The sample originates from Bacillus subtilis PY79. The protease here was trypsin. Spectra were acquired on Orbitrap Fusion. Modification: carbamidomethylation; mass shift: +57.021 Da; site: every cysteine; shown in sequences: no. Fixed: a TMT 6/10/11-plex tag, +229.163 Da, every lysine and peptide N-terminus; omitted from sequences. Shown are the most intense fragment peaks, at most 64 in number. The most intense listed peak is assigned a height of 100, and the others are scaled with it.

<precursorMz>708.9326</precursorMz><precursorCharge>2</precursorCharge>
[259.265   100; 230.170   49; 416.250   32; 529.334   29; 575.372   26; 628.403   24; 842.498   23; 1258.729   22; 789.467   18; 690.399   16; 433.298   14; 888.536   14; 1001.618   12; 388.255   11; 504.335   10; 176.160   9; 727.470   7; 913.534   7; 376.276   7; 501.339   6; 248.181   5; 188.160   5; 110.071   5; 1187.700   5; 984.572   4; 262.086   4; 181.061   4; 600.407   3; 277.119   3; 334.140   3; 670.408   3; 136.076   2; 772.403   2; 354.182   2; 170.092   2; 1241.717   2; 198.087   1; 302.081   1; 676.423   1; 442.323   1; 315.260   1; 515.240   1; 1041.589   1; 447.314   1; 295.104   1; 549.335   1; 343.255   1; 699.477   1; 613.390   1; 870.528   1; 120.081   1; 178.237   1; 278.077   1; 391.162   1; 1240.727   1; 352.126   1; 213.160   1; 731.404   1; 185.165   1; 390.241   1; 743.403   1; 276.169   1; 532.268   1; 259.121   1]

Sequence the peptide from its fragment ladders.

The precursor's neutral mass is 1415.851 Da, given m/z 708.9326 and charge 2+.

y series, reading in from the C-terminus, initial value water plus a proton (19.018):
y1 376.276: +357.258 = K(+229.16)
y2 433.298: +57.022 = G
y3 504.335: +71.037 = A
y4 575.372: +71.037 = A
y5 690.399: +115.027 = D
y6 789.467: +99.068 = V
y7 888.536: +99.069 = V
y8 1001.618: +113.082 = L/I
Gap between the last y ion and the whole peptide (MH+): 415.24 = W with the terminal +229.16

The b ladder begins at 1.007 (a proton) and is read from the N-terminus:
b1 416.250: +415.243 = W with the terminal +229.16
b2 529.334: +113.084 = L/I
b3 628.403: +99.069 = V
b4 727.470: +99.067 = V
b5 842.498: +115.028 = D
b6 913.534: +71.036 = A
b7 984.572: +71.038 = A
b8 1041.589: +57.017 = G
Last b ion to MH+ minus water: 357.26 = K(+229.16)

The peptide comes out as WLVVDAAGK, calculated mass 1415.854 Da. The masses do not tell L from I, so that choice is not read from the ladders.

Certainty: 99%
Peaks accounted for:
* 185.17 = internal-LV-CO
* 213.16 = internal-LV
* 230.17 = whole tag
* 376.28 = y_1
* 388.26 = a_1
* 416.25 = b_1
* 433.30 = y_2
* 501.34 = a_2
* 504.34 = y_3
* 529.33 = b_2
* 575.37 = y_4
* 600.41 = a_3
* 628.40 = b_3
* 690.40 = y_5
* 699.48 = a_4
* 727.47 = b_4
* 789.47 = y_6
* 842.50 = b_5
* 870.53 = y_7-H2O
* 888.54 = y_7
* 913.53 = b_6
* 984.57 = b_7
* 1001.62 = y_8
* 1041.59 = b_8